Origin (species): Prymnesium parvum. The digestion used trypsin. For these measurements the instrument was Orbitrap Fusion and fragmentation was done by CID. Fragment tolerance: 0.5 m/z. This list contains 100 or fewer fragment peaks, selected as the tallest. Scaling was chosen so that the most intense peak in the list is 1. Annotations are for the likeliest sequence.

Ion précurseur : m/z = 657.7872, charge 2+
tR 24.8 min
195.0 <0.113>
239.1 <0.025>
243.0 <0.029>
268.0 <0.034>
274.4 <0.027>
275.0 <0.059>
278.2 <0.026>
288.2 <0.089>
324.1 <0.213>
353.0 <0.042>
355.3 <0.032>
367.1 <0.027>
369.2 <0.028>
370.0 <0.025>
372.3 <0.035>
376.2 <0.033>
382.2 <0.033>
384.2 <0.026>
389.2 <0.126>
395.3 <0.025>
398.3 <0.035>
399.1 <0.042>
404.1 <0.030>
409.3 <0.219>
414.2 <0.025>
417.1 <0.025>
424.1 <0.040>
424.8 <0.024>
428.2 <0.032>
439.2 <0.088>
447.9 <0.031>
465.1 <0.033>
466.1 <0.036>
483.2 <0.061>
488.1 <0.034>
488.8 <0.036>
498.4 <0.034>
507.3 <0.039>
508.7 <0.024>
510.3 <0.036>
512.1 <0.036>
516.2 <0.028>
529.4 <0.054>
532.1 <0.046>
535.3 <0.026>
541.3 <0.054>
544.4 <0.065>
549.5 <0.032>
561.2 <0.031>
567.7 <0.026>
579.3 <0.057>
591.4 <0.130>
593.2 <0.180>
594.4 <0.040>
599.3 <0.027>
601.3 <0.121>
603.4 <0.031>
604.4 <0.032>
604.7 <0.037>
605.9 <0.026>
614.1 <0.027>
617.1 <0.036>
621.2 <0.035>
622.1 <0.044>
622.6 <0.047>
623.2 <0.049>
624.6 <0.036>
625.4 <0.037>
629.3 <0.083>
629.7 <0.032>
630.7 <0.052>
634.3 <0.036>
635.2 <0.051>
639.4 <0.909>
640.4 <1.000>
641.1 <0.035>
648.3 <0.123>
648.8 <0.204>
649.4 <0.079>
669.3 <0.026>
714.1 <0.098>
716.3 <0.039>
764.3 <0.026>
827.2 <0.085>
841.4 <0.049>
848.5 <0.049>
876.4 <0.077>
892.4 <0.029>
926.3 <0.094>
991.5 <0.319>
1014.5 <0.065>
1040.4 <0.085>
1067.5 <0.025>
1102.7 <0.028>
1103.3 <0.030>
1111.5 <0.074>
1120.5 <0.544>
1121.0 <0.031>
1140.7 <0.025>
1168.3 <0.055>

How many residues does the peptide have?
12 residues long.

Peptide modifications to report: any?
Yes, the peptide is modified: carbamidomethylation on C5.

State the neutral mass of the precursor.
Computed: 1313.560 Da. Method: (m/z − 1.00728) × 2.

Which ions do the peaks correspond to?
m/z 195.0: b2
m/z 324.1: b3
m/z 389.2: y4
m/z 439.2: b4
m/z 599.3: b5
m/z 601.3: y6
m/z 629.3: y11(2+)
m/z 648.8: precursor-H2O(2+)
m/z 714.1: b6
m/z 827.2: b7
m/z 876.4: y8
m/z 926.3: b8
m/z 991.5: y9
m/z 1040.4: b9
m/z 1111.5: b10
m/z 1120.5: y10

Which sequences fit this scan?
* GHEDC(cam)DLVNAGK | 99%

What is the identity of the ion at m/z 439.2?
The ion at m/z 439.2 is b4, corresponding to the first 4 residues (GHED), charge 1+.